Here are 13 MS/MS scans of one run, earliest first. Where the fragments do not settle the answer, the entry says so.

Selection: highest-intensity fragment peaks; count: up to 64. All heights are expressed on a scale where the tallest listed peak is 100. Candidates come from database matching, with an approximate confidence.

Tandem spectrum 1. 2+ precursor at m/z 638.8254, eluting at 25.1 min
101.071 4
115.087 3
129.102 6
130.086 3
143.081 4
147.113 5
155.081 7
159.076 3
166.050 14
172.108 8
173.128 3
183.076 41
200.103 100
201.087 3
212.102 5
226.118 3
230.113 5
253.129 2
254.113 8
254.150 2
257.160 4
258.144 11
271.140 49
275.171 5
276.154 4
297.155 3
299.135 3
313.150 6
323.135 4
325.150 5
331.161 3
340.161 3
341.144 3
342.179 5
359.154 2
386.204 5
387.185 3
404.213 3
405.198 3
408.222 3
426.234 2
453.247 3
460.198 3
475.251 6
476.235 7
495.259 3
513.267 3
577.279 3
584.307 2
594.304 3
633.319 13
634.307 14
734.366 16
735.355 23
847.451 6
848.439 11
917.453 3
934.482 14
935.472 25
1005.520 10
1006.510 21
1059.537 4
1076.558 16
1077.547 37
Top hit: AQAASLTGTAEQ(deam)K
Match probability: 25%
Peak labels: {"101.071": "imm(Q)", "115.087": "internal AA-CO", "129.102": "y1-H2O", "130.086": "y1-NH3", "143.081": "internal AA", "147.113": "y1", "159.076": "internal AS", "172.108": "a2", "183.076": "b2-NH3", "200.103": "b2", "201.087": "internal AE", "212.102": "internal AAS-H2O", "230.113": "internal AAS", "253.129": "b3-H2O", "254.113": "b3-NH3", "258.144": "y2-H2O", "271.140": "b3", "276.154": "y2", "325.150": "b4-NH3", "331.161": "internal TGTA", "342.179": "b4", "359.154": "internal GTAE", "387.185": "y3-H2O", "405.198": "y3", "476.235": "y4", "577.279": "y5", "594.304": "y12-H2O^2", "634.307": "y6", "735.355": "y7", "848.439": "y8", "917.453": "y9-H2O", "935.472": "y9", "1006.510": "y10", "1059.537": "y11-H2O", "1077.547": "y11"}

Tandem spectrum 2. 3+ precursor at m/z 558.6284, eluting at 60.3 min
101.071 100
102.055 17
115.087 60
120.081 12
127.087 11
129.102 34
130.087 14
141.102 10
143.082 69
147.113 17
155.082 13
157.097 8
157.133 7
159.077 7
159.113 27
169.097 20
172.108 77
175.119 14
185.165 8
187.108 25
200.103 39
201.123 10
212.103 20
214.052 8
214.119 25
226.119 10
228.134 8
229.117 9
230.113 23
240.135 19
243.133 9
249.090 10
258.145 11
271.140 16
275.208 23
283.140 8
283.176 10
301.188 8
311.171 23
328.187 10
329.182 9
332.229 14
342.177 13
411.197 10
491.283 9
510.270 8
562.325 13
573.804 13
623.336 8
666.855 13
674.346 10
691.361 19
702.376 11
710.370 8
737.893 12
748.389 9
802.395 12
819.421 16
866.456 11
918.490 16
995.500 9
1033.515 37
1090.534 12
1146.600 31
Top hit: (cam)-AAAASVLDVQEATDKK
Match probability: 70%
Peak labels: {"101.071": "a1", "102.055": "imm(E)", "115.087": "internal AA-CO", "129.102": "y1-H2O", "130.087": "y1-NH3", "143.082": "internal AA", "147.113": "y1", "159.077": "internal AS", "172.108": "a2", "187.108": "y3-NH3^2", "200.103": "b2", "201.123": "internal LD-CO", "212.103": "internal AAS-H2O", "214.119": "internal AAA", "228.134": "internal VQ", "229.117": "internal LD", "230.113": "internal AAS", "240.135": "internal ASV-H2O", "258.145": "internal ASV", "271.140": "b3", "275.208": "y2", "328.187": "internal VLD", "329.182": "internal AASV", "342.177": "b4", "411.197": "b5-H2O", "491.283": "y4", "510.270": "b6-H2O", "562.325": "y5", "573.804": "y10^2", "623.336": "y11^2", "666.855": "y12^2", "691.361": "y6", "702.376": "y13^2", "737.893": "y14^2", "802.395": "y7-NH3", "819.421": "y7", "918.490": "y8", "1033.515": "y9", "1146.600": "y10"}

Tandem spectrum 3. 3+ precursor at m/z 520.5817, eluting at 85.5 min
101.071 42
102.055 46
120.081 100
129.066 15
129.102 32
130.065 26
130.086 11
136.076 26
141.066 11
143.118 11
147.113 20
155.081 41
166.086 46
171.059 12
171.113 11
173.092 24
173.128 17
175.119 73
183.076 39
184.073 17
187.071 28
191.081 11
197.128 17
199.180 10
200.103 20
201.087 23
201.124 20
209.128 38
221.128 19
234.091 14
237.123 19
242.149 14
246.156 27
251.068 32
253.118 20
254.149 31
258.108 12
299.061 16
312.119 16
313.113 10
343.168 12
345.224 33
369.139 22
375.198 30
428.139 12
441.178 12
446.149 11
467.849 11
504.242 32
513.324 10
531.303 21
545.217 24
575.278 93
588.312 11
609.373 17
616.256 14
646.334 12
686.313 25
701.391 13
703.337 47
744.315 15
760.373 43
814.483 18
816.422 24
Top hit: DN(deam)GSAVAQLQAEAER
Match probability: 95%
Chemical formula: C62H102N20O27 | Precursor error: +0.6 ppm | Backbone bonds with an ion: 9 of 14 | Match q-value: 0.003 | Residues whose order the peaks leave open: D1-A5, A13-E14
Peak labels: {"101.071": "imm(Q)", "102.055": "imm(E)", "175.119": "y1", "242.149": "internal AVA", "343.168": "y6-H2O^2", "375.198": "y3", "428.139": "b5-H2O", "446.149": "b5", "504.242": "y4", "545.217": "b6", "575.278": "y5", "616.256": "b7", "686.313": "y6-NH3", "703.337": "y6", "744.315": "b8", "816.422": "y7"}

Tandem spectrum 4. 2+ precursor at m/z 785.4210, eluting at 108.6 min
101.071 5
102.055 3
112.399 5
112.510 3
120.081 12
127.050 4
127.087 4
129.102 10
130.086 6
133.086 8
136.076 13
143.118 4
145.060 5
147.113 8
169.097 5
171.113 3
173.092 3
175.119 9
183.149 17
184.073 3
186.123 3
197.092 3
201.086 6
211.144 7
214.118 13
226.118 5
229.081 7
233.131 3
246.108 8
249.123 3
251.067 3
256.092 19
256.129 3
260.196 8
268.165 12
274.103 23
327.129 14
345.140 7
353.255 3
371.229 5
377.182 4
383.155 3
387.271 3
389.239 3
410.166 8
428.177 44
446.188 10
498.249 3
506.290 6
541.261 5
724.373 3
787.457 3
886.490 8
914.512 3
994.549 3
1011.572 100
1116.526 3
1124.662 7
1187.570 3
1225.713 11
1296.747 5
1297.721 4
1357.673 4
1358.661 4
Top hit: (cam)-DTATLPQGGWVVIR
Match probability: 65%
Competing matches: D(cam)TATLPQGGWVVIR, 5%
Peak labels (top candidate): {"101.071": "imm(Q)", "145.060": "a1", "173.092": "internal TA", "175.119": "y1", "183.149": "internal LP-CO", "211.144": "internal LP", "226.118": "internal PQ", "246.108": "a2", "256.092": "b2-H2O", "274.103": "b2", "327.129": "b3-H2O", "345.140": "b3", "387.271": "y3", "428.177": "b4-H2O", "446.188": "b4", "506.290": "y9^2", "541.261": "b5-H2O", "914.512": "y8", "994.549": "y9-NH3", "1011.572": "y9", "1124.662": "y10", "1225.713": "y11", "1296.747": "y12"}

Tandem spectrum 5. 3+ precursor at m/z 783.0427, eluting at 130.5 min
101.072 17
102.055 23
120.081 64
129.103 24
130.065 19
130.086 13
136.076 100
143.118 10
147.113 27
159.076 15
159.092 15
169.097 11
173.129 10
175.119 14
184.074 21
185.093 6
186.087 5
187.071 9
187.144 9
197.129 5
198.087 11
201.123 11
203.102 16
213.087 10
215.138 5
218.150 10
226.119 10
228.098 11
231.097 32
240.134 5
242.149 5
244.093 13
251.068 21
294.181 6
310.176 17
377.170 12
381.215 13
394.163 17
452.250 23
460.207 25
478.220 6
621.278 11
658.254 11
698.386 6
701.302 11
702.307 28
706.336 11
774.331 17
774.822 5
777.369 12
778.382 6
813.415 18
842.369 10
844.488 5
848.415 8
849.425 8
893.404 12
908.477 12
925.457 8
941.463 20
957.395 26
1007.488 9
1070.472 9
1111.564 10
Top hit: TEYVGGWAGGEQGLQDFVAAYK isolated at M+1
Match probability: 99%
Chemical formula: C107H152N26O34 | Backbone bonds with an ion: 10 of 21 | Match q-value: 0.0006 | Residues whose order the peaks leave open: T1-E2, V4-Q12, G13-L14, F17-V18
Peak labels: {"101.072": "imm(Q)", "102.055": "imm(E)", "120.081": "imm(F)", "129.103": "y1-H2O", "130.086": "y1-NH3", "136.076": "imm(Y)", "147.113": "y1", "159.076": "internal GE-CO", "159.092": "imm(W)", "186.087": "internal QG", "187.071": "internal GE", "203.102": "a2", "213.087": "b2-H2O", "231.097": "b2", "242.149": "internal LQ", "244.093": "internal QD", "310.176": "y2", "381.215": "y3", "394.163": "b3", "452.250": "y4", "698.386": "y6", "813.415": "y7", "941.463": "y8", "1111.564": "y10"}

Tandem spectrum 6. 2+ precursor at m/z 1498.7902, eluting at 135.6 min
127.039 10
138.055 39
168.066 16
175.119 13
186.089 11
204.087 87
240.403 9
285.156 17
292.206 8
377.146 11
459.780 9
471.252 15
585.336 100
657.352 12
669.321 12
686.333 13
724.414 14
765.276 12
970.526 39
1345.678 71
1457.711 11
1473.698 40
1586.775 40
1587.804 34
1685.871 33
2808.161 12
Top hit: SVANVNTPEATLLVIQPYDNSAIPAIER isolated at M+1
Match probability: 90%
Chemical formula: C132H215N35O44 | Backbone bonds with an ion: 8 of 27 | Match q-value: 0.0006 | Residues whose order the peaks leave open: S1-V5, N6-T7, P8-L13, V14-I15, P17-D19, N20-I23, P24-E27
Peak labels: {"175.119": "y1", "285.156": "internal VAN", "471.252": "b5", "585.336": "y5", "669.321": "b7-NH3", "686.333": "b7", "970.526": "y9", "1345.678": "y12", "1473.698": "y13", "1685.871": "y15"}

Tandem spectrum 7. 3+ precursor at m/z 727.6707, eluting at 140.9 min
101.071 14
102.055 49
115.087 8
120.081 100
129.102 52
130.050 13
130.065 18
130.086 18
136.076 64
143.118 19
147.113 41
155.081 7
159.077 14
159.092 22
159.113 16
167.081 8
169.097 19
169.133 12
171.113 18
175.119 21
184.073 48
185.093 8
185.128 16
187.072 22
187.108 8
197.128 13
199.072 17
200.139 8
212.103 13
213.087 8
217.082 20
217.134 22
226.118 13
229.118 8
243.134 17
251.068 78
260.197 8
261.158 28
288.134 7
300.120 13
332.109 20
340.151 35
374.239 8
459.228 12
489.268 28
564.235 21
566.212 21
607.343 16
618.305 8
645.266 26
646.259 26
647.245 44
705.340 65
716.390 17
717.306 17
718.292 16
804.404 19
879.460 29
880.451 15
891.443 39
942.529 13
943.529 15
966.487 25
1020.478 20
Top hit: EWSETVGEELESVSEDLNK isolated at M+1
Match probability: 99%
Chemical formula: C92H142N22O39 | Backbone bonds with an ion: 9 of 18 | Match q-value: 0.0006 | Residues whose order the peaks leave open: E1-L10
Peak labels: {"102.055": "a1", "129.102": "y1-H2O", "130.086": "y1-NH3", "147.113": "y1", "159.092": "imm(W)", "261.158": "y2", "288.134": "a2", "332.109": "internal SED", "374.239": "y3", "489.268": "y4", "618.305": "y5", "705.340": "y6", "804.404": "y7", "891.443": "y8", "1020.478": "y9"}

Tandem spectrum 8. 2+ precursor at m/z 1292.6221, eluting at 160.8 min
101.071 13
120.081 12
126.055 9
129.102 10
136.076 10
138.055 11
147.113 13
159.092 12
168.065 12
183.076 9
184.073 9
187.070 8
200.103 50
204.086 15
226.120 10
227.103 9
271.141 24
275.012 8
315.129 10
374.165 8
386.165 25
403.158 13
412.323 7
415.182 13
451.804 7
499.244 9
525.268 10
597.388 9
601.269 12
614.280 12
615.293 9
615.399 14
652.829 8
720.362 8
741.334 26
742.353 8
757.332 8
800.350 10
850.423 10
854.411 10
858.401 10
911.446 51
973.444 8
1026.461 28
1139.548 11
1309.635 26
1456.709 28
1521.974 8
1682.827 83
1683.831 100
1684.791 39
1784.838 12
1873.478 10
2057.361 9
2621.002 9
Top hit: AQADLDWTPEFGLIDGLTDSYQK isolated at M+1
Match probability: 99%
Chemical formula: C116H171N27O40 | Backbone bonds with an ion: 16 of 22 | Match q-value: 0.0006 | Residues whose order the peaks leave open: A1-Q2, P9-E10, G12-L13, T18-D19, S20-Q22
Peak labels: {"101.071": "imm(Q)", "120.081": "imm(F)", "129.102": "y1-H2O", "136.076": "imm(Y)", "147.113": "y1", "159.092": "imm(W)", "183.076": "b2-NH3", "187.070": "internal AD", "200.103": "b2", "227.103": "internal PE", "271.141": "b3", "315.129": "internal QAD", "374.165": "internal PEF", "386.165": "b4", "403.158": "internal DWT", "415.182": "internal ADLD", "499.244": "b5", "525.268": "y4", "614.280": "b6", "720.362": "y13-NH3^2", "741.334": "y6", "800.350": "b7", "854.411": "y7", "911.446": "y8", "1026.461": "y9", "1139.548": "y10", "1309.635": "y12", "1456.709": "y13", "1682.827": "y15", "1683.831": "y15 iso1"}

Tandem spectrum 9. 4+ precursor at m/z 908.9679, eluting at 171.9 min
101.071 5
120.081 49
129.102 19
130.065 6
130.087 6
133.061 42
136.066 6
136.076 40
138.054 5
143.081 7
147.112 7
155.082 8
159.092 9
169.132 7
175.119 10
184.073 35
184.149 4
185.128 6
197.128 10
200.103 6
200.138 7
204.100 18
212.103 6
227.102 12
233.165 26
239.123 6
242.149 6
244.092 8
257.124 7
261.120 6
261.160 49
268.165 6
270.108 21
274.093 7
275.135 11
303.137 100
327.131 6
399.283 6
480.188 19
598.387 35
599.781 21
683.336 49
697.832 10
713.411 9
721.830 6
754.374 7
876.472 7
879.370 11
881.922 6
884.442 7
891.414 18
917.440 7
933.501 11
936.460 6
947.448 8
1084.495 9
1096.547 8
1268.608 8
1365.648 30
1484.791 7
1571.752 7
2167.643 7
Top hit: LFLPGGLMDRDEINPVLNGTLPGDYGYDPLGLAK isolated at M+2
Match probability: 45%
Competing matches: LFLPGGLMDRDEINPVLN(deam)GTLPGDYGYDPLGLAK isolated at M+1, 40%
Peak labels (top candidate): {"120.081": "imm(F)", "129.102": "y1-H2O", "130.087": "y1-NH3", "136.076": "imm(Y)", "147.112": "y1", "200.138": "y2-H2O", "212.103": "internal PGG", "233.165": "a2", "242.149": "internal GLA", "261.160": "b2", "268.165": "internal LPG", "270.108": "internal PGD", "598.387": "y6", "683.336": "y13^2", "713.411": "y7", "876.472": "y8", "884.442": "b16^2", "933.501": "y9", "1096.547": "y10", "1268.608": "y12", "1365.648": "y13", "1571.752": "y30-H2O^2"}

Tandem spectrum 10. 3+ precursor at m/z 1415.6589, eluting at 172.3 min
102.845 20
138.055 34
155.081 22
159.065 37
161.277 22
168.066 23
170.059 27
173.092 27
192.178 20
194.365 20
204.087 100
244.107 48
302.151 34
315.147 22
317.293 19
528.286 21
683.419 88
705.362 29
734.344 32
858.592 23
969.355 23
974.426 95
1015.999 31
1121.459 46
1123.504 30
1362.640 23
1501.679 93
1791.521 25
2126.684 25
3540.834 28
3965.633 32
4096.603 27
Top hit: GWATPTGNGFNNLKEEYEPGFLGFDPLGIM(ox)PEDDEELK isolated at M+2
Match probability: 50%
Competing matches: GWATPTGN(deam)GFNNLKEEYEPGFLGFDPLGIM(ox)PEDDEELK isolated at M+1, 5%
Peak labels (top candidate): {"244.107": "b2", "302.151": "internal PGF", "315.147": "b3", "528.286": "internal PLGIM(ox)", "974.426": "y8", "1121.459": "y9", "1362.640": "b25-H2O^2", "1501.679": "y13"}

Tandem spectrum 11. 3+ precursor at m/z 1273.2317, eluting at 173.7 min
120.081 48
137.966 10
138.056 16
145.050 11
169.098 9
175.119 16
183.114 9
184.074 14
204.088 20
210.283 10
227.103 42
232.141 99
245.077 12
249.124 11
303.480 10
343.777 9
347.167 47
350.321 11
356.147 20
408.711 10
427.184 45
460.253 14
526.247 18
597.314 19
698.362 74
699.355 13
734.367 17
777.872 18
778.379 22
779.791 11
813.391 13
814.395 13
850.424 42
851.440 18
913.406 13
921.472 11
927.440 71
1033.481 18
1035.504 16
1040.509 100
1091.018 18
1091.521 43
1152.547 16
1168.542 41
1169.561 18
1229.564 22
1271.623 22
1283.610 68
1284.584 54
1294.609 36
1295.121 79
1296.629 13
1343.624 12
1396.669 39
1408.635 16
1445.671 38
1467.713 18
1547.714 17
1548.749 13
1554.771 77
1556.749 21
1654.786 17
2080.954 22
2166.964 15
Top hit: DNSGDSM(ox)GFGFVEFETPEEAVSAIDQ(deam)LNDTHLDGR isolated at M+1
Match probability: 75%
Competing matches: DNSGDSM(ox)GFGFVEFETPEEAVSAIDQLNDTHLDGR isolated at M+2, 15%
Peak labels (top candidate): {"120.081": "imm(F)", "175.119": "y1", "227.103": "internal PE", "232.141": "y2", "245.077": "internal DQ(deam)", "347.167": "y3", "356.147": "internal PEE", "427.184": "internal PEEA", "460.253": "y4", "597.314": "y5", "698.362": "y6", "778.379": "y14^2", "813.391": "y7", "814.395": "y7 iso1", "927.440": "y8", "1040.509": "y9", "1091.521": "y20^2", "1152.547": "y10-NH3", "1169.561": "y10", "1229.564": "y22^2", "1284.584": "y11", "1343.624": "y24^2", "1408.635": "y25-NH3^2", "1445.671": "y26^2", "1547.714": "y28^2", "1654.786": "y15", "2080.954": "y19"}

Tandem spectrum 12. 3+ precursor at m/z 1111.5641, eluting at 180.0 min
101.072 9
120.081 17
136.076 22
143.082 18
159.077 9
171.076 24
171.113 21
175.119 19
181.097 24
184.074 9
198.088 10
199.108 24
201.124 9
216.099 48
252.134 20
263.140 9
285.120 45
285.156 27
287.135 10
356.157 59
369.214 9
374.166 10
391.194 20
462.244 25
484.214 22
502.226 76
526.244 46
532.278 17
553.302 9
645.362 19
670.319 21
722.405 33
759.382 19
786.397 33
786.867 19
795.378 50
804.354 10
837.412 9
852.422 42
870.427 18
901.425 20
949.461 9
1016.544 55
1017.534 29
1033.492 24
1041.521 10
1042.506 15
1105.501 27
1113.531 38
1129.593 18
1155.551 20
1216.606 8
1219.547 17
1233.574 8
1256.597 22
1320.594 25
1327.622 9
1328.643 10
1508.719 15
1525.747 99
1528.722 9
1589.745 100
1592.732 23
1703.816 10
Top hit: (cam)-GTSAQPASLYLSLNGLLPTATNGFDFLGFM(ox)R
Match probability: 40%
Peak labels: {"101.072": "imm(Q)", "120.081": "imm(F)", "136.076": "imm(Y)", "159.077": "internal SA", "171.113": "internal GL", "175.119": "y1", "181.097": "internal PT-H2O", "198.088": "b2-H2O", "199.108": "internal PT", "201.124": "internal SL", "216.099": "b2", "285.120": "b3-H2O", "285.156": "internal LNG", "287.135": "internal SAQ", "356.157": "b4-H2O", "369.214": "internal PASL", "374.166": "b4", "462.244": "y4-CH4SO", "484.214": "b5-H2O", "502.226": "b5", "526.244": "y4", "532.278": "internal PASLY", "645.362": "internal PASLYL", "670.319": "b7", "786.397": "y6", "786.867": "y14-NH3^2", "795.378": "y14^2", "852.422": "b9-H2O", "870.427": "b9", "901.425": "y7", "1033.492": "b10", "1041.521": "y19-H2O^2", "1105.501": "y9", "1155.551": "y10-CH4SO", "1216.606": "b12-NH3", "1219.547": "y10", "1320.594": "y11", "1525.747": "y14-CH4SO", "1589.745": "y14"}

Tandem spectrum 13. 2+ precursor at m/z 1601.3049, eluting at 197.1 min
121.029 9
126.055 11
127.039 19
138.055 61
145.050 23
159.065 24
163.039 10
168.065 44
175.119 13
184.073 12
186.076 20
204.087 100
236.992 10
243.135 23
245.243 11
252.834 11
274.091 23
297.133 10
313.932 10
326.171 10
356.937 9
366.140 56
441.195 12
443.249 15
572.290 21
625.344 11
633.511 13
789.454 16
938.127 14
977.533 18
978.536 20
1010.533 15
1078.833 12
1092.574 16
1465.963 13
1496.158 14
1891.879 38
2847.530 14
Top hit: IEISELPDLLWSYSAYVEDTSPAVFISR isolated at M+1
Match probability: 90%
Chemical formula: C148H222N32O47 | Backbone bonds with an ion: 9 of 27 | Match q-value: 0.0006 | Residues whose order the peaks leave open: I1-E2, I3-S4, L6-L9, L10-W11, S12-E18, T20-S21, P22-S27
Peak labels: {"175.119": "y1", "243.135": "b2", "326.171": "internal LPD", "443.249": "b4", "572.290": "b5", "789.454": "y7", "977.533": "y9", "978.536": "y9 iso1", "1010.533": "b9", "1092.574": "y10", "1891.879": "y17"}

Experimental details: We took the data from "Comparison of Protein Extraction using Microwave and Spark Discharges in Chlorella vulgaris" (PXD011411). The sample under study is from Chlorella vulgaris. The protease used was trypsin. The spectra come from Q Exactive, and fragmentation was by HCD.